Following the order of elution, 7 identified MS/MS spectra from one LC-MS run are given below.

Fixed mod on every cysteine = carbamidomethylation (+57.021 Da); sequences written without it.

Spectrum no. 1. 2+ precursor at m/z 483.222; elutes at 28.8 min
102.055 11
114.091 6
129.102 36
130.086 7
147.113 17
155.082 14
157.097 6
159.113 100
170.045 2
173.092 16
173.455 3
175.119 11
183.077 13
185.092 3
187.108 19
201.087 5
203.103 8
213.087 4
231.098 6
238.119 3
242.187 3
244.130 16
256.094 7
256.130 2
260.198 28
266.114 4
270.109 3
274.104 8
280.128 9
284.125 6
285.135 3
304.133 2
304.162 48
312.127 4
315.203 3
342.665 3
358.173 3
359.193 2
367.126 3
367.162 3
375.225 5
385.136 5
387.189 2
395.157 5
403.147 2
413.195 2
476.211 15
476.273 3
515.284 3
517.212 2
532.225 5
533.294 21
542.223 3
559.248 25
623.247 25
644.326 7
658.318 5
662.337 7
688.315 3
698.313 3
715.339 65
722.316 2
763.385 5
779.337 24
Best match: SVGVM(+15.99)GDER, confident, 99%
Protein: GMP synthase [glutamine-hydrolyzing] (guaA, Q8RDR4) | Observed mass: 964.429 Da
Fragment annotation: 102.055 E immonium | 159.113 a2 | 175.119 y1 | 187.108 b2 | 244.130 b3 | 280.128 y5-CH4SO++ | 304.133 internal GVM(+15.99) | 304.162 y2 | 312.127 y5++ | 476.211 y4 | 559.248 y5-CH4SO | 623.247 y5 | 658.318 y6-CH4SO | 715.339 y7-CH4SO | 722.316 y6 | 779.337 y7
Probably co-isolated: EATEGTDLK (2+), giving 147.113 y1 | 201.087 b2 | 260.198 y2 | 375.225 y3 | 476.273 y4 | 533.294 y5 | 662.337 y6 | 763.385 y7

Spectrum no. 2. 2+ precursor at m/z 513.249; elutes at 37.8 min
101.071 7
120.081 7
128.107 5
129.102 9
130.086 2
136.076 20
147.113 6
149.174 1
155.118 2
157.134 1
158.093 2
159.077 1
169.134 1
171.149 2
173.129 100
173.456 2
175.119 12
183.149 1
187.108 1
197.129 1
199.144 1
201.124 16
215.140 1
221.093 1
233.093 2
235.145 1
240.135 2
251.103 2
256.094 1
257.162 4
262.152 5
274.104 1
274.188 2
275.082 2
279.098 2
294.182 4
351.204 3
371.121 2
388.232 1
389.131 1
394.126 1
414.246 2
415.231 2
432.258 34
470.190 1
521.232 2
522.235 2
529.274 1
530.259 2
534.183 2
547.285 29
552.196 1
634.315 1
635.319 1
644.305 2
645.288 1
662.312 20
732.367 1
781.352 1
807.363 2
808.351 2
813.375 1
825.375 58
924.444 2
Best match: TVYDDGTVR, confident, 98%
Protein: Uncharacterized protein (HMPREF0397_1753, D5REW8) | Observed mass: 1024.483 Da
Fragment annotation: 136.076 Y immonium | 158.093 y1-NH3 | 159.077 internal GT | 173.129 a2 | 175.119 y1 | 201.124 b2 | 251.103 internal YD-CO | 256.094 internal DGT-H2O | 257.162 y2-NH3 | 274.104 internal DGT | 274.188 y2 | 279.098 internal YD | 389.131 internal DDGT | 394.126 internal YDD | 414.246 y4-H2O | 415.231 y4-NH3 | 432.258 y4 | 529.274 y5-H2O | 530.259 y5-NH3 | 547.285 y5 | 644.305 y6-H2O | 645.288 y6-NH3 | 662.312 y6 | 807.363 y7-H2O | 808.351 y7-NH3 | 825.375 y7 | 924.444 y8

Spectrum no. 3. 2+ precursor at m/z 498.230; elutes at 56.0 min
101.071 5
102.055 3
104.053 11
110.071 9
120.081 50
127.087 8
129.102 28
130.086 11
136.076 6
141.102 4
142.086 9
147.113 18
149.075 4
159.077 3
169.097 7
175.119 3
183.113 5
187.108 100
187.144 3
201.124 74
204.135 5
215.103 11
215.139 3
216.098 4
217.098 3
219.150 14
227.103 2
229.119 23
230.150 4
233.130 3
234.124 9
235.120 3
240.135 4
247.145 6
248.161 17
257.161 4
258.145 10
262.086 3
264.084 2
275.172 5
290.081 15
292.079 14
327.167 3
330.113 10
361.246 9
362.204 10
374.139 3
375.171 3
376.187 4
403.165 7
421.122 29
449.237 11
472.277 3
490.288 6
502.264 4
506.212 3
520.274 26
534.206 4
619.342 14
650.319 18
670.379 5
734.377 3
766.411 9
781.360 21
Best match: DVMCEITK, confident, 99%
Protein: CinA-like protein (cinA, D5RF01) | Observed mass: 994.445 Da
Fragment annotation: 102.055 E immonium | 104.053 M immonium | 129.102 y1-H2O | 130.086 y1-NH3 | 147.113 y1 | 187.108 a2 | 215.103 b2 | 230.150 y2-H2O | 248.161 y2 | 361.246 y3 | 403.165 internal CEI | 421.122 internal MCE | 472.277 y4-H2O | 490.288 y4 | 534.206 internal MCEI | 650.319 y5 | 781.360 y6
Probably co-isolated: DLFVASSQK (2+), giving 229.119 b2 | 275.172 y2 | 362.204 y3 | 376.187 b3 | 449.237 y4 | 520.274 y5 | 619.342 y6 | 766.411 y7

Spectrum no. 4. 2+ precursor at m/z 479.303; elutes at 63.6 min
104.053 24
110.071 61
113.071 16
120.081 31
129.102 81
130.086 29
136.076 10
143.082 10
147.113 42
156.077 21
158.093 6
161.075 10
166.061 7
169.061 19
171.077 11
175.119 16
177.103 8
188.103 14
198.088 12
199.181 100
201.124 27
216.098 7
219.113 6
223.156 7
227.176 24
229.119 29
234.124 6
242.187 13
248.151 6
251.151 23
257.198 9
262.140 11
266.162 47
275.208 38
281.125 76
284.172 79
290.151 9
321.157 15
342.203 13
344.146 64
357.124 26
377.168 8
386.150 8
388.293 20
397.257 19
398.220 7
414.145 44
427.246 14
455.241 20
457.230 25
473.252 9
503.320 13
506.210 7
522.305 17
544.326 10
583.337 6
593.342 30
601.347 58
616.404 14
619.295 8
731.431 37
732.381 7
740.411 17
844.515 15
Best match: LLDIDIKK, fairly confident, 95%
Protein: DNA 3'-5' helicase (pcrA, D5RAK1) | Observed mass: 956.591 Da
Fragment annotation: 129.102 y1-H2O | 130.086 y1-NH3 | 147.113 y1 | 199.181 a2 | 227.176 b2 | 257.198 y2-H2O | 275.208 y2 | 342.203 b3 | 344.146 internal DID | 388.293 y3 | 457.230 internal LDID | 503.320 y4 | 616.404 y5 | 731.431 y6 | 844.515 y7

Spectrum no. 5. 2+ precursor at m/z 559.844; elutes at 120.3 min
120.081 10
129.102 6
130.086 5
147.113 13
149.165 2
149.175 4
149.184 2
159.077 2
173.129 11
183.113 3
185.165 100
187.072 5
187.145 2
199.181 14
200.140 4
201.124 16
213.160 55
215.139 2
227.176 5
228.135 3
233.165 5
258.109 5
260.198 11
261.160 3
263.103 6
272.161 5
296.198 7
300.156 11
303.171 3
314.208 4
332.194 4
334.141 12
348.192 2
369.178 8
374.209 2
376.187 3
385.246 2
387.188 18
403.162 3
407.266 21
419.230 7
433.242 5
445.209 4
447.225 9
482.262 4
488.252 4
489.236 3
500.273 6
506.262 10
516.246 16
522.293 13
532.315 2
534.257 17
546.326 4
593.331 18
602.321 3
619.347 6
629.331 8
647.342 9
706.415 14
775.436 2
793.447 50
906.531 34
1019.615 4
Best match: VLISLADFIK, confident, 99%
Protein: Polyprenyl synthetase (ispA, D5RBT3) | Observed mass: 1117.673 Da
Fragment annotation: 120.081 F immonium | 129.102 y1-H2O | 130.086 y1-NH3 | 147.113 y1 | 159.077 internal AD-CO | 173.129 internal IS-CO | 183.113 internal IS-H2O | 185.165 a2 | 187.072 internal AD | 199.181 internal LI-CO | 201.124 internal IS | 213.160 b2 | 227.176 internal LI | 233.165 internal FI-CO | 260.198 y2 | 261.160 internal FI | 263.103 internal DF | 272.161 internal SLA | 296.198 internal LIS-H2O | 300.156 internal LAD | 314.208 internal LIS | 334.141 internal ADF | 376.187 internal DFI | 385.246 internal ISLA | 387.188 internal SLAD | 407.266 y3 | 447.225 internal LADF | 522.293 y4 | 593.331 y5 | 706.415 y6 | 775.436 y7-H2O | 793.447 y7 | 906.531 y8 | 1019.615 y9

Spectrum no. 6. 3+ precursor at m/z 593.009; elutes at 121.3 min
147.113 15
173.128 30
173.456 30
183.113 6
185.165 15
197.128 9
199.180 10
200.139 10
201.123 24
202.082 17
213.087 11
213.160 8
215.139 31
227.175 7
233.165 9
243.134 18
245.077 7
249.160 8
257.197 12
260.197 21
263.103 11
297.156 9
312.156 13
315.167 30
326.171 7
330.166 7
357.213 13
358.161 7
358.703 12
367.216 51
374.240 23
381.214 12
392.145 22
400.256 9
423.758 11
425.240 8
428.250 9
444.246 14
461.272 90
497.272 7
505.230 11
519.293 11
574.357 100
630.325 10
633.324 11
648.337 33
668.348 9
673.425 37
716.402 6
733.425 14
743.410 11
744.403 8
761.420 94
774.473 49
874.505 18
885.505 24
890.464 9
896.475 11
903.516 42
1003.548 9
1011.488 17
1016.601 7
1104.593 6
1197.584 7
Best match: KKFDEIIETVISNLK, confident, 99%
Protein: Uncharacterized protein (HMPREF0397_0383, D5RAZ8) | Observed mass: 1776.005 Da
Fragment annotation: 147.113 y1 | 173.128 internal TV-CO | 183.113 internal TV-H2O | 185.165 internal VI-CO | 199.180 internal II-CO | 201.123 internal TV | 202.082 internal SN | 213.160 internal VI | 215.139 internal EI-CO | 227.175 internal II | 243.134 internal EI | 245.077 internal DE | 257.197 b2 | 260.197 y2 | 263.103 internal FD | 297.156 internal ISN-H2O | 312.156 internal ETV-H2O | 315.167 internal ISN | 330.166 internal ETV | 357.213 y3-NH3 | 358.161 internal DEI | 374.240 y3 | 381.214 b6++ | 392.145 internal FDE | 428.250 internal ISNL | 444.246 y4-NH3 | 461.272 y4 | 505.230 internal FDEI | 519.293 b4 | 574.357 y5 | 630.325 b5-H2O | 648.337 b5 | 673.425 y6 | 733.425 a6 | 743.410 b6-H2O | 761.420 b6 | 774.473 y7 | 874.505 b7 | 885.505 y8-H2O | 903.516 y8 | 1003.548 b8 | 1016.601 y9 | 1104.593 b9

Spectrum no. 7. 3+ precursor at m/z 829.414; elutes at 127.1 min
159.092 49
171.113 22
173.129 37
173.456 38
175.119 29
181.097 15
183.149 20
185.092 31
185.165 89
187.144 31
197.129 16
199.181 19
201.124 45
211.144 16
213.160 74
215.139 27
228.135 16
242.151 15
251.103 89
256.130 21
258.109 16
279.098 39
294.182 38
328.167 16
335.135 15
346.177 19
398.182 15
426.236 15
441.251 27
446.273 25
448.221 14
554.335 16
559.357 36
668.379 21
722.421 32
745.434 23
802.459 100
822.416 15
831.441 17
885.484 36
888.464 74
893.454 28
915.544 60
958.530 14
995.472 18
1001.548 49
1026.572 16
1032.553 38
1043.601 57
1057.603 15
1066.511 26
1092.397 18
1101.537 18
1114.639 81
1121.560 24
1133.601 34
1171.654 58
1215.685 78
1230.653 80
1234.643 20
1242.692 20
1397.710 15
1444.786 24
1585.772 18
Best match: ISGTVENSIGMYLDIASNMTNKK, fairly confident, 90%
Protein: Autotransporter beta-domain protein (HMPREF0397_1159, D5RD74) | Observed mass: 2485.220 Da
Fragment annotation: 173.129 a2 | 201.124 b2 | 822.416 y7 | 893.454 y8 | 1121.560 y10 | 1234.643 y11 | 1397.710 y12 | 1585.772 y14

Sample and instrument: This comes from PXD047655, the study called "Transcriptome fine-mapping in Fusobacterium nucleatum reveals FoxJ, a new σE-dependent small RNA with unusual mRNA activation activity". Sample from Fusobacterium nucleatum subsp. nucleatum ATCC 23726. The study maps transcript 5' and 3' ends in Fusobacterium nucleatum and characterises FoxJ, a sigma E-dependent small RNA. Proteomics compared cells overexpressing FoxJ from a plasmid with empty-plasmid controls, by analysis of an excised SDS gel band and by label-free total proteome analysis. The sample: strain: ATCC 23726; material: cells; genome: NZ_CP028109.1. Proteins were digested with trypsin. The measurements used Orbitrap Fusion as the mass spectrometer and HCD for fragmentation.